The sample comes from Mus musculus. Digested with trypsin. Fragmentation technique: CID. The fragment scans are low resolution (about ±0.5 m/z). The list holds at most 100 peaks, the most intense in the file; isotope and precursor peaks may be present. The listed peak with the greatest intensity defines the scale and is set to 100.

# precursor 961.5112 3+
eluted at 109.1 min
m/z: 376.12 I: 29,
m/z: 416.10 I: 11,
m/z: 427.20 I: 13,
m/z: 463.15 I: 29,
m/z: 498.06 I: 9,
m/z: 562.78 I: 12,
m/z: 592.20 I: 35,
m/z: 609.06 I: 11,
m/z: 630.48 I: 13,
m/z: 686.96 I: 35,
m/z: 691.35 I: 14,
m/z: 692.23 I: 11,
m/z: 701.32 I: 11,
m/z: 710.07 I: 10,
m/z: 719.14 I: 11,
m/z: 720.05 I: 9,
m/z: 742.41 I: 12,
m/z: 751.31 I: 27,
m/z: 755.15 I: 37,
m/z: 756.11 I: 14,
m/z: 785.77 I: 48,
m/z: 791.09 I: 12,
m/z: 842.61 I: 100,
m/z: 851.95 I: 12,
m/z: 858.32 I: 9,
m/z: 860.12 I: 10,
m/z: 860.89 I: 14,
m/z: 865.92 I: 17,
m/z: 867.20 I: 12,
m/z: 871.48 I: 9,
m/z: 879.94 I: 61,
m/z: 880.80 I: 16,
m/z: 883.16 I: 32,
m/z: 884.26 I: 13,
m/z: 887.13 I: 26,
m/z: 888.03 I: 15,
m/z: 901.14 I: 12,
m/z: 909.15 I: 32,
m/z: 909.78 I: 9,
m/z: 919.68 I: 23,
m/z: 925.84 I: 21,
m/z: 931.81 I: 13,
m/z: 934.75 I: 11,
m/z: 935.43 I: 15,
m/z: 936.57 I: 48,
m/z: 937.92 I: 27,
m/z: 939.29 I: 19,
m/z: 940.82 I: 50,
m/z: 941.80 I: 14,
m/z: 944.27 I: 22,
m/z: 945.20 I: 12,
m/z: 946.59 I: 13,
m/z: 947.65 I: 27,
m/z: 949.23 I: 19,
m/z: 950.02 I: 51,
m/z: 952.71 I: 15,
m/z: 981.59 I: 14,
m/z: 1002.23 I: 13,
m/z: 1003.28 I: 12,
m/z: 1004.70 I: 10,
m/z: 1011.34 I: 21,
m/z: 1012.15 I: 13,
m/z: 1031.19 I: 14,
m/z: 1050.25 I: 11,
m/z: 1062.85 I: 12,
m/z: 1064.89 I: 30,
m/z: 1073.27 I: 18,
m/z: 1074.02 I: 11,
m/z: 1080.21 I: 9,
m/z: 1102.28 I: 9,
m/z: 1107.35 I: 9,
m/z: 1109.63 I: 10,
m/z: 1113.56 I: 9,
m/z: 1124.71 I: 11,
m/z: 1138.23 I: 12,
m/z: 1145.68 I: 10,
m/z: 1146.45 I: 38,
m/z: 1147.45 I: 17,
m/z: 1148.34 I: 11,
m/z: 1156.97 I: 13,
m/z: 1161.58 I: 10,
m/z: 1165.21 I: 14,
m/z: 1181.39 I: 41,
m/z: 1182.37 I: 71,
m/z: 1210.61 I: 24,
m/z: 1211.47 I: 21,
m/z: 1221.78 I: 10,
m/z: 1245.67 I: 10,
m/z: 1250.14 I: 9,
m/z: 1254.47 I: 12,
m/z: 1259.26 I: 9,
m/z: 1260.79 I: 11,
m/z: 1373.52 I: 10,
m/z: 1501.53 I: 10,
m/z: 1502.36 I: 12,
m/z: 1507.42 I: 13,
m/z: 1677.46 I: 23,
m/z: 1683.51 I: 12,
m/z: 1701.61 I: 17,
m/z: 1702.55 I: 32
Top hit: (+229.16)-TLEQSVGEWLESIGLQQYESK(+229.16) (near certain)
Modified residues: a TMT 6/10/11-plex tag on the N-terminus and a TMT 6/10/11-plex tag on K21 | Formula: C123[13C]8H206N28[15N]2O42 | Mass error: +0.1 ppm | Observed mass: 2881.512 Da | Order not fixed by the main ion series: T1-Q4, S5-V6, S12-I13
Peak assignments: 376.12 y1; 416.10 a2; 463.15 y2; 562.78 y7 2+; 592.20 y3; 686.96 b10 2+; 691.35 y10 2+; 701.32 b4; 751.31 b11 2+; 755.15 y4; 756.11 y4 isotope; 785.77 b12-H2O 2+; 842.61 b13-H2O 2+; 879.94 b14 2+; 883.16 y5; 884.26 y5 isotope; 887.13 b6; 888.03 b6 isotope; 936.57 b15 2+; 944.27 b7; 945.20 b7 isotope; 1011.34 y6; 1012.15 y6 isotope; 1064.89 b17 2+; 1073.27 b8; 1107.35 y7-NH3; 1146.45 b18 2+ or y18-H2O 2+; 1181.39 y8; 1210.61 b19 2+; 1259.26 b9; 1501.53 b11; 1701.61 b13